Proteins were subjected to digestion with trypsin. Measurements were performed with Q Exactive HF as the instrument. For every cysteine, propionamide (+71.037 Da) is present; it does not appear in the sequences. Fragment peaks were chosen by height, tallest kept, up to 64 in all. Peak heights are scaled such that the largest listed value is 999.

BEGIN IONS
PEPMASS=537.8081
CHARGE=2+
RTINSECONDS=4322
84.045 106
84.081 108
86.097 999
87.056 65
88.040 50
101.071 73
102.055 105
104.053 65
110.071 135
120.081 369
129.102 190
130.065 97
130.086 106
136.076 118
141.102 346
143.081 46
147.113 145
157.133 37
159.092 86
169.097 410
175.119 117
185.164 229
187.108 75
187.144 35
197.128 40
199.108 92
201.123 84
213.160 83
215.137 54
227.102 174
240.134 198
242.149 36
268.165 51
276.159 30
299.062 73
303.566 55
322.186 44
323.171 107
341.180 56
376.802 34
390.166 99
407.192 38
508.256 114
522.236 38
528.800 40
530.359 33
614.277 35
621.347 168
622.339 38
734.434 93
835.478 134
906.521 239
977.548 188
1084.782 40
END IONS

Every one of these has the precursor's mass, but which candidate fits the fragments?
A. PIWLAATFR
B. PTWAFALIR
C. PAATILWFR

Option C. In terms of matched b and y ions, the counts are 3 for A, 3 for B and 10 for C.

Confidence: near certain, 99%
Peak identities: 175.119 = y1; 322.186 = y2; 621.347 = y4; 734.434 = y5; 835.478 = y6; 906.521 = y7; 977.548 = y8; 169.097 = b2; 240.134 = b3; 341.180 = b4; 323.171 = b4-H2O; 141.102 = a2; 528.800 = prec-H2O++; 143.081 = int(AA); 187.144 = int(TI-CO); 197.128 = int(TI-H2O); 215.137 = int(TI); 86.097 = imm L/I; 120.081 = imm F; 159.092 = imm W